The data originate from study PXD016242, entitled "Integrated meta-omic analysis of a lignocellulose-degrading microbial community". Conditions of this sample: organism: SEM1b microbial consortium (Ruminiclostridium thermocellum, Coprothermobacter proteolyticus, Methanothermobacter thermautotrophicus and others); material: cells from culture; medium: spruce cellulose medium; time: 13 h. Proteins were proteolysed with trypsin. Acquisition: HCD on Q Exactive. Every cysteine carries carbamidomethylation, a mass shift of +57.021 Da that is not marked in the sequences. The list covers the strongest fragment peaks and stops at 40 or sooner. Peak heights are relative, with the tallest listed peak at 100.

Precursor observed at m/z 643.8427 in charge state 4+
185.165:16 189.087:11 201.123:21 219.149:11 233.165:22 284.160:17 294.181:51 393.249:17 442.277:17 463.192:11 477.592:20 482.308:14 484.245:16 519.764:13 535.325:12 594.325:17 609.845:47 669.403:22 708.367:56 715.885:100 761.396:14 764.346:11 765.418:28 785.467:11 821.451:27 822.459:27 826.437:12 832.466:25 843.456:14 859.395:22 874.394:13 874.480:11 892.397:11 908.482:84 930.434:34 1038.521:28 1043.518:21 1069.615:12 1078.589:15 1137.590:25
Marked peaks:
- 294.18: y(2)
- 393.25: y(3)
- 477.59: y(13)+++
- 535.33: y(5)
- 609.85: y(11)++
- 715.89: y(13)++
- 765.42: y(14)++
- 859.40: b(8)
- 930.43: b(9)
- 1043.52: b(10)
Best candidate: DKEINMGAALVPDERVDALAAVFK
Confidence: 90%
Molecular formula: C113H186N30O36S; Error: +1.9 ppm; Intensity explained: 37%; Bond coverage: 8 of 23; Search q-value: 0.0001; Taxon: Coprothermobacter proteolyticus; Neutral mass: 2571.342 Da; Stretches of unproven order: D1-A8, P12-D13, E14-L19, F23-K24